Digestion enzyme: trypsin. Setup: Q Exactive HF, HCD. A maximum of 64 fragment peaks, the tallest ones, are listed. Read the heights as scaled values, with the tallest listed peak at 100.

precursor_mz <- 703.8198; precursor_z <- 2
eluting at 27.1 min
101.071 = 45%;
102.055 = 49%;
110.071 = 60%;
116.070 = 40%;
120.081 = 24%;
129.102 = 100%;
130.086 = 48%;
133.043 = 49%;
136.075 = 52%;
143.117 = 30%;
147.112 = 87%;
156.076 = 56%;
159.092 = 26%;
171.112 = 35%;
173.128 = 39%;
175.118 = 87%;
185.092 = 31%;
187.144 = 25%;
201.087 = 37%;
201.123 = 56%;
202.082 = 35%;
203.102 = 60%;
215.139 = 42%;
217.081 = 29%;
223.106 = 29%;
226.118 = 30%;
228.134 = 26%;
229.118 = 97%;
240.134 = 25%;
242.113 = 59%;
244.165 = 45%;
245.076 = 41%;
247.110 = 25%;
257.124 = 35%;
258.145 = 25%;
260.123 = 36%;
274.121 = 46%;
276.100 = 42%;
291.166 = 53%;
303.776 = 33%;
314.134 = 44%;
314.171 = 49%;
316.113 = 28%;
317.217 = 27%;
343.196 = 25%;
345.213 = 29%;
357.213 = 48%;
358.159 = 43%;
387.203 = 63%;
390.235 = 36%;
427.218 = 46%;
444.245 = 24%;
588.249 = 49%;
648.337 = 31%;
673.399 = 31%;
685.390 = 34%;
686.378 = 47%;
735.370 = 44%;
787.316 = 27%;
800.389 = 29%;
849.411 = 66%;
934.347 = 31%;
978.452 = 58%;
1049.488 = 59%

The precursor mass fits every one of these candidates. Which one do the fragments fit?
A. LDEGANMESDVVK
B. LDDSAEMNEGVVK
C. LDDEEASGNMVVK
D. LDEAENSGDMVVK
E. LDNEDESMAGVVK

Selected: D, LDEAENSGDMVVK. b and y ions matched in the spectrum: 4 for A, 2 for B, 2 for C, 8 for D and 3 for E.

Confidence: 0.90
Assigned peaks: y1 = 147.11 | y6 = 648.34 | y7 = 735.37 | y8 = 849.41 | y9 = 978.45 | y10 = 1049.49 | b2 = 229.12 | b3 = 358.16 | y1-H2O = 129.10 | y1-NH3 = 130.09 | a2 = 201.12 | internal DEA = 316.11 | immonium E = 102.06